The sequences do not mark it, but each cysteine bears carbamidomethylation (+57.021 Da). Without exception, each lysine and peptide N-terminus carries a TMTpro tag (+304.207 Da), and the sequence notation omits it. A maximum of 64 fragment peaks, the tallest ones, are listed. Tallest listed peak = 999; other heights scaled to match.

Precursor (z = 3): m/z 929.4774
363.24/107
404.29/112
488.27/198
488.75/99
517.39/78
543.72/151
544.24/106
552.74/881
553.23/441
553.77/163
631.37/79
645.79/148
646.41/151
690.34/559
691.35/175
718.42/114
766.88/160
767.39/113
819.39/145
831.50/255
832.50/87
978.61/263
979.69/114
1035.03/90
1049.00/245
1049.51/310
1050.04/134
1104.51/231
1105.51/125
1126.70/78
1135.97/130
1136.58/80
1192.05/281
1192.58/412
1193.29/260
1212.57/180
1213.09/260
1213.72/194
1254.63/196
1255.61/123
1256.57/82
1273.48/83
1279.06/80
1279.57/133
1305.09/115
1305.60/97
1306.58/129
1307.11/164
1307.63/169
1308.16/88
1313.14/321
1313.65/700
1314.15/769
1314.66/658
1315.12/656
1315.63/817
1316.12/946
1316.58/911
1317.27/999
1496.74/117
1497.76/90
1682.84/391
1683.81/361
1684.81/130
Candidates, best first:
1) VLNSIFFELEADEREPTESTR | 0.99
Mods: only the fixed ones; Chemical formula: C116[13C]7H193N29[15N]2O42; Mass error: +0.3 ppm; Intensity explained: 37%; Backbone bonds with an ion: 12 of 20; Protein match: Angiotensinogen (AGT, G7MFR4); Location: 424-444; Species: Macaca mulatta; Precursor neutral mass: 2785.410 Da; Order not fixed by the main ion series: I5-E8, L9-E10, A11-D12, P16-E18, S19-T20
Matched peaks: y3 = 363.24; y6 = 690.34; y7 = 819.39; y8(2+) = 488.27; y9 = 1104.51; y9(2+) = 552.74; y11(2+) = 645.79; y13(2+) = 766.88; y17(2+) = 1035.03; y19(2+) = 1135.97; y20(2+) = 1192.05; b1 = 404.29; b2 = 517.39; b3 = 631.37; b4 = 718.42; b8 = 1254.63; b10 = 1496.74; b12 = 1682.84; b15(2+) = 1049.51; b18(2+) = 1213.09; b20(2+) = 1307.11; y19-H2O(2+) = 1126.70; b5 or y14(2+) = 831.50; b6 or y16(2+) = 978.61; y6 M+1 = 691.35; y9 M+1 = 1105.51; b8 M+1 = 1255.61; b10 M+1 = 1497.76; b12 M+1 = 1683.81

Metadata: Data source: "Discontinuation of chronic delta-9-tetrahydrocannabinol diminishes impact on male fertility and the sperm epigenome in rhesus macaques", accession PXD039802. Derived from Macaca mulatta. Conditions of this sample: run type: fraction series; material: seminal fluid; mixed conditions: pre-THC, moderate THC, heavy THC and post-discontinuation samples plus pooled reference. The proteins had been digested by trypsin. Mass spectrometer: Orbitrap Fusion. Fragment masses are of low resolution, good to about 0.5 m/z.